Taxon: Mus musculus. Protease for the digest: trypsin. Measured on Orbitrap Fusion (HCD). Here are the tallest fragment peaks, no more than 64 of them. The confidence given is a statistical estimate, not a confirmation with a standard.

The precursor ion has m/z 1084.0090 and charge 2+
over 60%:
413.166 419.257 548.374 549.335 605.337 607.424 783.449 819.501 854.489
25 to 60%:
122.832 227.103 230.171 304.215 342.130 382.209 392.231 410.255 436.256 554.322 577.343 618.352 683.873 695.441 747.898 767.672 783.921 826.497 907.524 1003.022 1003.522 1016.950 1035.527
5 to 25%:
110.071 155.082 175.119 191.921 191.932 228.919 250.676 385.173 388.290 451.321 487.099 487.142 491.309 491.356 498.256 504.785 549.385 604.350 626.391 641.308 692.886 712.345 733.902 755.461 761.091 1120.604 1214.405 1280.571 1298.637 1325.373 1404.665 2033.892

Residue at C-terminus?
K, lysine.

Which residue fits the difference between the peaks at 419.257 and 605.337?
The separation is 186.080, consistent with tryptophan (W) at residue mass 186.079.

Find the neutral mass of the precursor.
Result 2166.003 Da; calc: (m/z − 1.00728) × 2.

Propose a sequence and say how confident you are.
(+304.21)-NWPS(+79.97)DEM(+15.99)PDFPK(+304.21) - high

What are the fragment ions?
419.26  b1
451.32  y1
548.37  y2
577.34  a2
605.34  b2
641.31  y8-NH3^2+
695.44  y3
907.52  y5
1298.64  y8

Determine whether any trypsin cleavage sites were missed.
No.